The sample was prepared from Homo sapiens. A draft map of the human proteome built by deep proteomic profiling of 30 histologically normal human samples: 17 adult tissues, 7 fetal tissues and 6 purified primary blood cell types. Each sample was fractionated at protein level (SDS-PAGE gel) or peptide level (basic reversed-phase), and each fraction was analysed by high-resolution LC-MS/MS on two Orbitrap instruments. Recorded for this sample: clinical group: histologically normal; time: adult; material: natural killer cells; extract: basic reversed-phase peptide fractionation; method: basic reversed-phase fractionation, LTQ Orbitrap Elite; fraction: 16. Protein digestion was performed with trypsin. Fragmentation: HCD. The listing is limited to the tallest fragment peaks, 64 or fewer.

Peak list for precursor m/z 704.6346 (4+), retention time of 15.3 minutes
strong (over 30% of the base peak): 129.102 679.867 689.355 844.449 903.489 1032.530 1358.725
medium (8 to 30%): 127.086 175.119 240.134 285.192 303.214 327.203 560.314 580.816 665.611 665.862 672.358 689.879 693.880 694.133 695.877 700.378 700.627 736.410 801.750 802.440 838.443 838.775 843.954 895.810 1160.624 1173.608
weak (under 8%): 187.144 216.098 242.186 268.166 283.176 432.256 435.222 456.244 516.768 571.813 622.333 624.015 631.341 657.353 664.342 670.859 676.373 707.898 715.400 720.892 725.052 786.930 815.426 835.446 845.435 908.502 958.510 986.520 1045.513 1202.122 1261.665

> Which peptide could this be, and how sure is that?
(carb)-LKKTETQEKNTLPTKETIEQEKR
P(correct): 0.99

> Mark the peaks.
175.119 = y1 | 303.214 = y2 | 432.256 = y3 | 560.314 = y4 | 689.355 = y5 | 802.440 = y6 | 903.489 = y7 | 1032.530 = y8 | 516.768 = y8^2 | 1160.624 = y9 | 580.816 = y9^2 | 1261.665 = y10 | 631.341 = y10^2 | 1358.725 = y11 | 679.867 = y11^2 | 736.410 = y12^2 | 786.930 = y13^2 | 843.954 = y14^2 | 725.052 = y18^3 | 1202.122 = y20^2 | 801.750 = y20^3 | 844.449 = y21^3 | 665.611 = y22^4 | 285.192 = b2 | 622.333 = b10^2 | 838.443 = b21^3 | 571.813 = y9-H2O^2 | 670.859 = y11-H2O^2 | 835.446 = y14-NH3^2 | 268.166 = b2-NH3 | 664.342 = b11-NH3^2 | 720.892 = b12-NH3^2 | 129.102 = a1 | 700.378 = parent-NH3^4 | 216.098 = NT internal | 327.203 = PTK internal | 456.244 = PTKE internal | 665.862 = y22^4 isotope | 700.627 = parent-NH3^4 isotope | 838.775 = b21^3 isotope